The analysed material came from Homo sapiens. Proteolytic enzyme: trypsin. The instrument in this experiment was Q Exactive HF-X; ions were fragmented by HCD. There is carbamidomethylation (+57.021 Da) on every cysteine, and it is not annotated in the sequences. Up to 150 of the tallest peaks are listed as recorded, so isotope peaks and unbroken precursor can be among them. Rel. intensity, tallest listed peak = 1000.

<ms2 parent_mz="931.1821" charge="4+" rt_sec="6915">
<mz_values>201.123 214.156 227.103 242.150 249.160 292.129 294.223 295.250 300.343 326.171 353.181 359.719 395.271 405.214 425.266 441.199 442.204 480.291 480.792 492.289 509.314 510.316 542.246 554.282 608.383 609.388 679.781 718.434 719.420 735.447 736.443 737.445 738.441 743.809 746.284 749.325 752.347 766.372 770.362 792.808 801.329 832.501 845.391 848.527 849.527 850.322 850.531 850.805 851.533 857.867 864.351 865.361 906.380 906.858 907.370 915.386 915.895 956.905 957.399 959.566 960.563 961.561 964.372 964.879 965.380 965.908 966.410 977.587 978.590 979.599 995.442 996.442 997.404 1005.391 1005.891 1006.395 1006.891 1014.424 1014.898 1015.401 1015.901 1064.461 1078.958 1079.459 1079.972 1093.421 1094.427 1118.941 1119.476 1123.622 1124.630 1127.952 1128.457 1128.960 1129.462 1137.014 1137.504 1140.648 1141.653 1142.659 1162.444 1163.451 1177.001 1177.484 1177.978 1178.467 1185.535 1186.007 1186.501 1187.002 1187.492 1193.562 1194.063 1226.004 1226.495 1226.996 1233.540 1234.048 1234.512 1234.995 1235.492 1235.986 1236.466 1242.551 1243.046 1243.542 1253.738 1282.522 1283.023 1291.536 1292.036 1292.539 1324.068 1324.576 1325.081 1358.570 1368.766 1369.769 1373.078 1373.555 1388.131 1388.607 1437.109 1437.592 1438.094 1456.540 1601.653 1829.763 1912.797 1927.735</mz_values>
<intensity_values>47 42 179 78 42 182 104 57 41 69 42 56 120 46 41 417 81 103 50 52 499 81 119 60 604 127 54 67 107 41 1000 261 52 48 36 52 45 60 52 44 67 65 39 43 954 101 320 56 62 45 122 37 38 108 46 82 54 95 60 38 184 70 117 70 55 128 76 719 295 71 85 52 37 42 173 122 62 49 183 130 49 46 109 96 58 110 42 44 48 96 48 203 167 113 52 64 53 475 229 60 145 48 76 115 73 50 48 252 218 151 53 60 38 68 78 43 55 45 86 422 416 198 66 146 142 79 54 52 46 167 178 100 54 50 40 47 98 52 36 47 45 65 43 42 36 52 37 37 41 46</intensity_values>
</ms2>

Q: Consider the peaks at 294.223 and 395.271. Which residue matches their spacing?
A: The peaks are 101.048 apart, matching threonine (T) with residue mass 101.048.

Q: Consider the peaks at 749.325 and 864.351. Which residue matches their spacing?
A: Gap 115.026: aspartate (D), residue mass 115.027.

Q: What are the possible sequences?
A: R(+6.02)K(+4.03)GS(+79.97)DDDGGDS(+79.97)PVQDIDTPEVDLYQLQVNTLR(+6.02)
Probability correct: 99%

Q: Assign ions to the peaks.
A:
ion	m/z
internal-QL-CO	214.156
internal-PE	227.103
internal-QL	242.150
internal-YQ	292.129
y2	294.223
b2	295.250
b6-H3PO4²⁺	326.171
y6-H2O²⁺	359.719
y3	395.271
internal-LYQ	405.214
y7²⁺	425.266
internal-PEVD	441.199
internal-PEVD M+1	442.204
y8-H2O²⁺	480.291
y8-H2O²⁺ M+1	480.792
y4-NH3	492.289
y4	509.314
y4 M+1	510.316
internal-PEVDL	554.282
y5	608.383
y5 M+1	609.388
b13-H3PO4²⁺	679.781
y6-H2O	718.434
y6-NH3	719.420
y6	736.443
y6 M+1	737.445
b14-H3PO4²⁺	743.809
b6	749.325
b7-H3PO4	766.372
b14²⁺	792.808
b15-H3PO4²⁺	801.329
y7-NH3	832.501
y7	849.527
b15²⁺	850.322
y7 M+1	850.531
y7 M+2	851.533
b16-H3PO4²⁺	857.867
b7	864.351
b7 M+1	865.361
b16²⁺	906.858
b17-H3PO4²⁺	915.386
b17-H3PO4²⁺ M+1	915.895
y8-H2O	959.566
y8-NH3	960.563
y8-NH3 M+1	961.561
b17²⁺	964.372
b17²⁺ M+1	964.879
b17²⁺ M+2	965.380
b18-H3PO4²⁺	965.908
b18-H3PO4²⁺ M+1	966.410
y8	977.587
y8 M+1	978.590
y8 M+2	979.599
b10-H3PO4	995.442
b10-H3PO4 M+1	996.442
b18-H2O²⁺	1005.891
b18-H2O²⁺ M+1	1006.395
b18-H2O²⁺ M+2	1006.891
b19-H3PO4²⁺	1014.424
b18²⁺	1014.898
b18²⁺ M+1	1015.401
b18²⁺ M+2	1015.901
b20-H3PO4²⁺	1078.958
b20-H3PO4²⁺ M+1	1079.459
b10	1093.421
b10 M+1	1094.427
b20-H2O²⁺	1118.941
y9-NH3	1123.622
y9-NH3 M+1	1124.630
b20²⁺	1127.952
b20²⁺ M+1	1128.457
b20²⁺ M+2	1128.960
b20²⁺ M+3	1129.462
y9	1140.648
y9 M+1	1141.653
y9 M+2	1142.659
b11-H3PO4	1162.444
b11-H3PO4 M+1	1163.451
b21²⁺	1177.484
b21²⁺ M+1	1177.978
b22-H3PO4²⁺	1186.007
b22-H3PO4²⁺ M+1	1186.501
b22-H3PO4²⁺ M+2	1187.002
b22-H2O²⁺	1226.004
b22-H2O²⁺ M+1	1226.495
b22-H2O²⁺ M+2	1226.996
b22²⁺	1234.995
b22²⁺ M+1	1235.492
b22²⁺ M+2	1235.986
b23-H3PO4²⁺	1242.551
b23-H3PO4²⁺ M+1	1243.046
b23-H3PO4²⁺ M+2	1243.542
y10	1253.738
b23-H2O²⁺	1282.522
b23-H2O²⁺ M+1	1283.023
b23²⁺	1291.536
b23²⁺ M+1	1292.036
b23²⁺ M+2	1292.539
b24-H3PO4²⁺	1324.068
b24-H3PO4²⁺ M+1	1324.576
b24-H3PO4²⁺ M+2	1325.081
b13-H3PO4	1358.570
y11	1368.766
y11 M+1	1369.769
b24²⁺	1373.078
b25²⁺	1437.109
b13	1456.540
b15-H3PO4	1601.653
b17-H3PO4	1829.763
b17	1927.735